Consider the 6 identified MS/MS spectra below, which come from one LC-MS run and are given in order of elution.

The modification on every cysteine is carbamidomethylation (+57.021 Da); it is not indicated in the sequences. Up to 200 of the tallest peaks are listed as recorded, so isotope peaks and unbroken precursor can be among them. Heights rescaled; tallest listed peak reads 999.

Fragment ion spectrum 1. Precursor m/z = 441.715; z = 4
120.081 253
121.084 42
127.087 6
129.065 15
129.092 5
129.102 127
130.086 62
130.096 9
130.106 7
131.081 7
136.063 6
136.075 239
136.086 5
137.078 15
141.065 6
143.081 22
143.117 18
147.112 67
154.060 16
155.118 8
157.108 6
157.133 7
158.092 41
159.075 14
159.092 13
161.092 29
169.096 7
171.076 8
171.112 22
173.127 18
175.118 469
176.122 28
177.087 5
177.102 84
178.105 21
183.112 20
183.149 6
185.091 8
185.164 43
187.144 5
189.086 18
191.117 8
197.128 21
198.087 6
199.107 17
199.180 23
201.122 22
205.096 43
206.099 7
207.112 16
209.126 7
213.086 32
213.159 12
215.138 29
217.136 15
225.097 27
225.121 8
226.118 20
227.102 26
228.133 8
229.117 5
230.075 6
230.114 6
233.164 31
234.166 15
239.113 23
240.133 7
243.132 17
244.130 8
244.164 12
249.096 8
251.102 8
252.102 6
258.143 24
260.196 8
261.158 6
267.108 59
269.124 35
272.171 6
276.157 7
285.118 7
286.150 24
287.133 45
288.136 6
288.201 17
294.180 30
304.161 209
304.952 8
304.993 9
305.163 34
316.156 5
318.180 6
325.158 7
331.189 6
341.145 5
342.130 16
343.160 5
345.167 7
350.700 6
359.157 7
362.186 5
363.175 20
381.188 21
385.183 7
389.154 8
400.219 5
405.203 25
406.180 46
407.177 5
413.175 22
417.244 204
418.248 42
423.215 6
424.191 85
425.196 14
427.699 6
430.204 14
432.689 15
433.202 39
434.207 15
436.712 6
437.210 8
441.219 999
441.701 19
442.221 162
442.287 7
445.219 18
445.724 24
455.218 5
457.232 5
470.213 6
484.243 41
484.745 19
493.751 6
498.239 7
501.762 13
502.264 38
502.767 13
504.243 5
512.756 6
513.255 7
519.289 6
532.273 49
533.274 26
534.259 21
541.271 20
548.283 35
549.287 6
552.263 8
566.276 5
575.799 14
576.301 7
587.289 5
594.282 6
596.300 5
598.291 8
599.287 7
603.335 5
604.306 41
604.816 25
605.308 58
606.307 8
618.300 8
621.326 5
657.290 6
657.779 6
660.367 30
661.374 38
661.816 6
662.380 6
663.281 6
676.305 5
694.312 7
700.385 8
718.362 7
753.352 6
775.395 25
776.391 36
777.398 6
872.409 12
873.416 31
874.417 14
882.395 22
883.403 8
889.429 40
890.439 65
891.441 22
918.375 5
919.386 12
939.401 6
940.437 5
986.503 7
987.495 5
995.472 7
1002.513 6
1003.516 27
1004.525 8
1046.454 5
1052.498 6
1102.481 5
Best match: STSHKPDEIYGMIER with an M+1 precursor
Confidence: confident
Modifications: none
Organism: Mus musculus
Fragment annotation: 175.12 is y1, 304.16 is y2, 417.24 is y3, 209.13 is y3^2, 548.28 is y4, 605.31 is y5, 189.09 is b2, 413.18 is b4, 541.27 is b5, 753.35 is b7, 882.40 is b8, 995.47 is b9, 498.24 is b9^2, 157.11 is y1-18, 158.09 is y1-17, 286.15 is y2-18, 287.13 is y2-17, 400.22 is y3-17, 587.29 is y5-18, 171.08 is b2-18, 198.09 is b4-18^2, 161.09 is a2, 385.18 is a4, 437.21 is p-17^4, 342.13 is int(PDE), 136.08 is Imm-Y, 137.08 is Imm-Y+i, 176.12 is y1+i, 288.14 is y2-17+i, 305.16 is y2+i, 418.25 is y3+i, 549.29 is y4+i, 606.31 is y5+i, 883.40 is b8+i

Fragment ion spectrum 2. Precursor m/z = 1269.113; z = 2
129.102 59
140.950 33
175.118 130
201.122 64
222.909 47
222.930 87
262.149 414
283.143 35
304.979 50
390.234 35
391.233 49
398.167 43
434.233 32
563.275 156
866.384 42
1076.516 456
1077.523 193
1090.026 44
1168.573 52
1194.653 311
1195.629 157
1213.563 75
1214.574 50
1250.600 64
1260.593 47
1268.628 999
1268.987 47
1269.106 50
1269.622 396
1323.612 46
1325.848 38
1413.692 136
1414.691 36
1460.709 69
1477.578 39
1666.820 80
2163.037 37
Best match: TVGTPGQDNPGVSLHPLSTDSVDSR with an M+1 precursor
Confidence: fairly confident
Modifications: none
Organism: Mus musculus
Fragment annotation: 175.12 is y1, 262.15 is y2, 563.28 is y5, 866.38 is y8, 1076.52 is y10, 1213.56 is y11, 1413.69 is y13, 1666.82 is y16, 201.12 is b2, 1460.71 is b15, 398.17 is int(PGQD), 1077.52 is y10+i, 1214.57 is y11+i, 1414.69 is y13+i

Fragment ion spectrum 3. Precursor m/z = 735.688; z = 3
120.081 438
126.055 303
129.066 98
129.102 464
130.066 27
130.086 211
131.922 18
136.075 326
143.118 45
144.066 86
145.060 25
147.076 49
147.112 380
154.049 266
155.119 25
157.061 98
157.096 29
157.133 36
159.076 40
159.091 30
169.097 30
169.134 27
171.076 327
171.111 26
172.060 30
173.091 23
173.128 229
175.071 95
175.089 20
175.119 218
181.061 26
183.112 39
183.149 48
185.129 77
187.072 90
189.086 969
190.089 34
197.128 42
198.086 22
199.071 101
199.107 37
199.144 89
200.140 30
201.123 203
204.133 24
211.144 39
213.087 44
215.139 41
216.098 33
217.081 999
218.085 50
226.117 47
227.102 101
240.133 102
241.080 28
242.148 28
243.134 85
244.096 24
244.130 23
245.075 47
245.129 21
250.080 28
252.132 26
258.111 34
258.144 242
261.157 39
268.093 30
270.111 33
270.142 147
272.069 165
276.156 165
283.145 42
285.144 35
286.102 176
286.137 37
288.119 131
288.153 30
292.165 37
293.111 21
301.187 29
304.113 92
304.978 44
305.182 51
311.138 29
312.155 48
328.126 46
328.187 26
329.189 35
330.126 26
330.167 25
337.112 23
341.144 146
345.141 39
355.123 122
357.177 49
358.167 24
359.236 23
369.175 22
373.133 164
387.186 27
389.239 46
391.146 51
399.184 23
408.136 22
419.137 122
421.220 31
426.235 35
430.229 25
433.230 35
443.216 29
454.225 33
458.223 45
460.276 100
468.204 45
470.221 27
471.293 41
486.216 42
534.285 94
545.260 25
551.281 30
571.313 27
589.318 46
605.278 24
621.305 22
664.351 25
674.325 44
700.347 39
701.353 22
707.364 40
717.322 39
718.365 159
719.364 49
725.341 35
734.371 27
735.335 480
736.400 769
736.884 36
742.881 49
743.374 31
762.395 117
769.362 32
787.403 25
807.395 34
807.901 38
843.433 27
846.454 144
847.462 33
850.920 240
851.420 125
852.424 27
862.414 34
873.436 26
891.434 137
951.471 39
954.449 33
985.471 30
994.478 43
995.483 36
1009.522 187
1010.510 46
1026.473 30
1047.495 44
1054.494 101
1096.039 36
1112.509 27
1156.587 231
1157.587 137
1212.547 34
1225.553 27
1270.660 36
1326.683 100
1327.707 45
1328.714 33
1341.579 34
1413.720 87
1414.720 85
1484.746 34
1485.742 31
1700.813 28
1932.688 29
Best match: SESSLSEASGLFYKEEALEK with an M+1 precursor
Confidence: confident
Modifications: none
Organism: Mus musculus
Fragment annotation: 147.11 is y1, 276.16 is y2, 389.24 is y3, 460.28 is y4, 589.32 is y5, 718.37 is y6, 846.45 is y7, 1009.52 is y8, 1156.59 is y9, 1326.68 is y11, 1413.72 is y12, 707.36 is y12^2, 1484.75 is y13, 742.88 is y13^2, 807.40 is y14^2, 850.92 is y15^2, 217.08 is b2, 304.11 is b3, 391.15 is b4, 129.10 is y1-18, 130.09 is y1-17, 258.14 is y2-18, 130.07 is y2-17^2, 571.31 is y5-18, 700.35 is y6-18, 199.07 is b2-18, 286.10 is b3-18, 373.13 is b4-18, 486.22 is b5-18, 189.09 is a2, 143.12 is int(GL-28), 145.06 is int(SG), 147.08 is int(SS-28), 157.06 is int(SS-18), 157.13 is int(AL-28), 159.08 is int(AS), 171.11 is int(GL), 173.13 is int(SL-28), 175.07 is int(SS), 183.11 is int(SL-18), 185.13 is int(AL), 198.09 is int(ASG-18), 201.12 is int(SL), 215.14 is int(LE-28), 216.10 is int(ASG), 243.13 is int(LE), 261.16 is int(LF), 270.14 is int(SSL-18), 283.15 is int(FY-28), 288.12 is int(SEA), 288.15 is int(SSL), 292.17 is int(YK), 311.14 is int(FY), 312.16 is int(LSE-18), 330.13 is int(EEA), 330.17 is int(LSE), 345.14 is int(EASG), 369.18 is int(KEE-18), 387.19 is int(KEE), 458.22 is int(KEEA), 120.08 is Imm-F, 136.08 is Imm-Y, 190.09 is a2+i, 218.09 is b2+i, 701.35 is y6-18+i, 719.36 is y6+i, 807.90 is y14^2+i, 847.46 is y7+i, 851.42 is y15^2+i, 1157.59 is y9+i, 1414.72 is y12+i, 1485.74 is y13+i

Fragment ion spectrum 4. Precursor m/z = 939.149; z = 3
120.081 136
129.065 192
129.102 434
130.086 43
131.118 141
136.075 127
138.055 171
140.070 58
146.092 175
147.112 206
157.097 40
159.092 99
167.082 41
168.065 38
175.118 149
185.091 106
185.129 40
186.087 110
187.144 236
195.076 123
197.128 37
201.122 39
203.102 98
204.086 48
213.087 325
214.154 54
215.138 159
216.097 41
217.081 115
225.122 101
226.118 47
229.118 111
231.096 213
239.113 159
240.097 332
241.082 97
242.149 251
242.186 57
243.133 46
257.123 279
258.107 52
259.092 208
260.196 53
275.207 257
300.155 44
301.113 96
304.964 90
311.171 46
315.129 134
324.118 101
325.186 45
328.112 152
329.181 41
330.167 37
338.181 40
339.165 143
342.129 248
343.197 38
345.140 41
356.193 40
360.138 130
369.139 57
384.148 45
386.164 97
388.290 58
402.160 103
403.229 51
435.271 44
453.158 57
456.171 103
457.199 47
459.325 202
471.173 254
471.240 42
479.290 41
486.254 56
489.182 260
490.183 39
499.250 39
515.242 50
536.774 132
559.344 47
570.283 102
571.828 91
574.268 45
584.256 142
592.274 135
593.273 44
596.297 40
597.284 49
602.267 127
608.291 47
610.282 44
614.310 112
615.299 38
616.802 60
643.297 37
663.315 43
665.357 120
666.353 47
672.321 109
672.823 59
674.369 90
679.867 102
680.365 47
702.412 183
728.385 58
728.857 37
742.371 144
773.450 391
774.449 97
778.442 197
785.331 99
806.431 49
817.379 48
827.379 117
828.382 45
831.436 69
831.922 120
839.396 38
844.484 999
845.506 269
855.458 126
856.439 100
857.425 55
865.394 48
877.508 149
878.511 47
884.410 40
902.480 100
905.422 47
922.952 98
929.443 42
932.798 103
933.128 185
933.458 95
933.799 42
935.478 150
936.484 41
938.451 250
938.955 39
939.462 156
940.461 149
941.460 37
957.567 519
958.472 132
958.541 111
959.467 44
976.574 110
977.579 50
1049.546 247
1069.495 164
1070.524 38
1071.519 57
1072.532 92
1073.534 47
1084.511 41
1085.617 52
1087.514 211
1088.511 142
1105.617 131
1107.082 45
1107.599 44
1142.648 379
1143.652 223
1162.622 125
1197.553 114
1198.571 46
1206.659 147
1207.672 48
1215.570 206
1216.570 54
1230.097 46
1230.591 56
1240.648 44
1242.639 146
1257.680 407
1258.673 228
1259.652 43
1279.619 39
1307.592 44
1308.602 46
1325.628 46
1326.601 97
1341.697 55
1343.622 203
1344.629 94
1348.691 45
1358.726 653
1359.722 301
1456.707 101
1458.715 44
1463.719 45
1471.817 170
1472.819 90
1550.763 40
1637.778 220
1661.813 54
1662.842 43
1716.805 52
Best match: ETEEIKDLEQQLTDGQIAANEALKK with an M+1 precursor
Confidence: confident
Modifications: none
Organism: Mus musculus
Fragment annotation: 147.11 is y1, 275.21 is y2, 388.29 is y3, 459.33 is y4, 702.41 is y6, 773.45 is y7, 844.48 is y8, 957.57 is y9, 479.29 is y9^2, 1085.62 is y10, 1142.65 is y11, 571.83 is y11^2, 1257.68 is y12, 1358.73 is y13, 679.87 is y13^2, 1471.82 is y14, 1107.08 is y20^2, 231.10 is b2, 360.14 is b3, 489.18 is b4, 602.27 is b5, 958.47 is b8, 1087.51 is b9, 1215.57 is b10, 608.29 is b10^2, 1343.62 is b11, 672.32 is b11^2, 1456.71 is b12, 728.86 is b12^2, 865.39 is b15^2, 929.44 is b16^2, 129.10 is y1-18, 130.09 is y1-17, 343.20 is y6-17^2, 1240.65 is y12-17, 1341.70 is y13-17, 855.46 is y16-18^2, 213.09 is b2-18, 342.13 is b3-18, 471.17 is b4-18, 584.26 is b5-18, 827.38 is b7-18, 1069.50 is b9-18, 1197.55 is b10-18, 1325.63 is b11-18, 1326.60 is b11-17, 663.32 is b11-18^2, 203.10 is a2, 574.27 is a5, 932.80 is p-18^3, 185.13 is int(IA), 186.09 is int(GQ), 187.14 is int(LT-28), 197.13 is int(LT-18), 201.12 is int(DL-28), 214.15 is int(QL-28), 215.14 is int(LT), 217.08 is int(TD), 225.12 is int(EI-18), 229.12 is int(DL), 240.10 is int(EQ-18), 241.08 is int(EE-18), 242.15 is int(QL), 242.19 is int(IK), 243.13 is int(EI), 257.12 is int(QQ), 258.11 is int(EQ), 259.09 is int(EE), 301.11 is int(DGQ), 315.13 is int(ANE), 330.17 is int(LTD), 386.16 is int(EQQ), 402.16 is int(TDGQ), 486.25 is int(EIKD), 499.25 is int(LEQQ), 490.18 is b4+i, 672.82 is b11^2+i, 680.37 is y13^2+i, 774.45 is y7+i, 828.38 is b7-18+i, 933.13 is p-18^3+i, 933.46 is p-18^3+2i, 933.80 is p-18^3+3i, 1088.51 is b9+i, 1143.65 is y11+i, 1216.57 is b10+i, 1258.67 is y12+i, 1344.63 is b11+i, 1359.72 is y13+i, 1472.82 is y14+i

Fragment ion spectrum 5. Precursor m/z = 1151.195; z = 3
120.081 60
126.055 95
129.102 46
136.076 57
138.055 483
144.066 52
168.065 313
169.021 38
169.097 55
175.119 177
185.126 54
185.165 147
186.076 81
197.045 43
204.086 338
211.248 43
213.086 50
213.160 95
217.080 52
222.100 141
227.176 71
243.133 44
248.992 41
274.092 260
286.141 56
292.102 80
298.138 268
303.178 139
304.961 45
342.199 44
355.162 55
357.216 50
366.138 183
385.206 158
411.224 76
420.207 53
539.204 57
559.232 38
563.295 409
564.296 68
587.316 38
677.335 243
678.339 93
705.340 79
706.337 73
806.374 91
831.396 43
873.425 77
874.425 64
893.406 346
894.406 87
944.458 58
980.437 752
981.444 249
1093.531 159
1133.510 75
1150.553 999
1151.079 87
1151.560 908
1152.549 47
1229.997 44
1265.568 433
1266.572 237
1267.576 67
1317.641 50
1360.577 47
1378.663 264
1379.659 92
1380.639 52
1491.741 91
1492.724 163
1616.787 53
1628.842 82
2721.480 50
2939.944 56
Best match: LVSESAGEDEDSASNGPAEILLDGLSSENPYGAR with an M+2 precursor
Confidence: fairly confident
Also possible: LVSESAGEDEDSASN(deam)GPAEILLDGLSSENPYGAR with an M+1 precursor - doubtful
The extra dalton could be deamidation or an isotope peak.
Modifications: none
Organism: Mus musculus
Fragment annotation, taking the likeliest candidate: 175.12 is y1, 303.18 is y3, 563.30 is y5, 677.34 is y6, 806.37 is y7, 893.41 is y8, 980.44 is y9, 1093.53 is y10, 1265.57 is y12, 1378.66 is y13, 1491.74 is y14, 213.16 is b2, 1133.51 is y11-17, 411.22 is b4-18, 185.17 is a2, 169.10 is int(PA), 217.08 is int(SE), 227.18 is int(IL), 243.13 is int(EI), 286.14 is int(LDG), 298.14 is int(PAE), 342.20 is int(LLD), 355.16 is int(GPAE), 136.08 is Imm-Y, 564.30 is y5+i, 678.34 is y6+i, 894.41 is y8+i, 981.44 is y9+i, 1266.57 is y12+i, 1267.58 is y12+2i, 1379.66 is y13+i

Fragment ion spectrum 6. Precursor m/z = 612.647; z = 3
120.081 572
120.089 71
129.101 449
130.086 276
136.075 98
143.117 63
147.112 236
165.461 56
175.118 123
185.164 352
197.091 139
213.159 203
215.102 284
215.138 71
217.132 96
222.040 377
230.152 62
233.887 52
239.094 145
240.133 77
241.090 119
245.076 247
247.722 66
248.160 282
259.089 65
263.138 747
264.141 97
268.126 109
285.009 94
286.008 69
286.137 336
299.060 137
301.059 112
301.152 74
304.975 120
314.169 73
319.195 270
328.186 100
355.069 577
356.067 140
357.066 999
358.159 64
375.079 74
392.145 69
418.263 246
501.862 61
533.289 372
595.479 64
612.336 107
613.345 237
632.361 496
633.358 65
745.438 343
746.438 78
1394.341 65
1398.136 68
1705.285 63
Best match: VLEDEFDELIVDVATK with an M+1 precursor
Confidence: confident
Modifications: none
Organism: Mus musculus
Fragment annotation: 147.11 is y1, 248.16 is y2, 319.20 is y3, 418.26 is y4, 533.29 is y5, 632.36 is y6, 745.44 is y7, 213.16 is b2, 129.10 is y1-18, 130.09 is y1-17, 230.15 is y2-18, 185.16 is a2, 286.14 is int(DVA), 314.17 is int(VDV), 328.19 is int(IVD), 358.16 is int(LED), 392.15 is int(DEF), 120.08 is Imm-F, 633.36 is y6+i, 746.44 is y7+i

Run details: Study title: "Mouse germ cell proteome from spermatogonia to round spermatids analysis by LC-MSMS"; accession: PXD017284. Origin (species): Mus musculus. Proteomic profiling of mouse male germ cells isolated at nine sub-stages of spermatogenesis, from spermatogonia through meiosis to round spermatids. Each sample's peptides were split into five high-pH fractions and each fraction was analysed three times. Sample details: material: male germ cells; fraction: fraction 1. The digesting enzyme was trypsin. Data were collected with HCD fragmentation on Q Exactive HF.